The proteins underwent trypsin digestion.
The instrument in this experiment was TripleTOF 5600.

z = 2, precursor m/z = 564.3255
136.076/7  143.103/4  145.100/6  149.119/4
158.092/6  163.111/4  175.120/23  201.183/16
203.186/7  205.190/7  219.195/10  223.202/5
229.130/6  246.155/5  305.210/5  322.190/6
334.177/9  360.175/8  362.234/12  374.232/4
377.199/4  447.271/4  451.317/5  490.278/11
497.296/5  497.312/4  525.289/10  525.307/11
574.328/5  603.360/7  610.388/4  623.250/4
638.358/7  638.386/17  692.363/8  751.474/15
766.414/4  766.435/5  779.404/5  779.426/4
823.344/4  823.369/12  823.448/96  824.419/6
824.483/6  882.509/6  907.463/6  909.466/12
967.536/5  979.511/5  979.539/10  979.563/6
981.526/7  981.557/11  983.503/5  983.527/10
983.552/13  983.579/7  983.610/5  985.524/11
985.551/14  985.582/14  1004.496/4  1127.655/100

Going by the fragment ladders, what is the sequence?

The neutral mass is 1126.636 Da for the 2+ precursor at m/z 564.3255.

y ions, from the C-terminus, starting at water plus a proton (19.018):
y1 175.120: +156.102 = R
y2 246.155: +71.035 = A
y3 377.199: +131.044 = M
y4 490.278: +113.079 = L/I
y5 603.360: +113.082 = L/I
y6 766.435: +163.075 = Y
Subtracting the last y ion from MH+: 361.21 = G with the terminal +304.21

b series, read from the N-terminus, starting from a proton (1.007):
b1 362.234: +361.227 = G with the terminal +304.21
b2 525.289: +163.055 = Y
b3 638.386: +113.097 = L/I
b4 751.474: +113.088 = L/I
b5 882.509: +131.035 = M
The gap from the last b ion to the whole peptide (MH+, less water) is 227.12, which corresponds to possibly A + R, or L/I + N, or Q + V

For the matched peptide, [iTRAQ8plex]-GYILMAR, the calculated mass is 1126.648 Da. Note that the steps do not separate L from I.

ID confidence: firm
Fragment matches:
- 175.120: y1
- 246.155: y2
- 377.199: y3
- 490.278: y4
- 603.360: y5
- 766.435: y6
- 362.234: b1
- 525.289: b2
- 638.386: b3
- 751.474: b4
- 882.509: b5
- 158.092: y1-NH3
- 229.130: y2-NH3
- 360.175: y3-NH3
- 497.296: a2
- 610.388: a3
- 1127.655: precursor
- 136.076: Imm-Y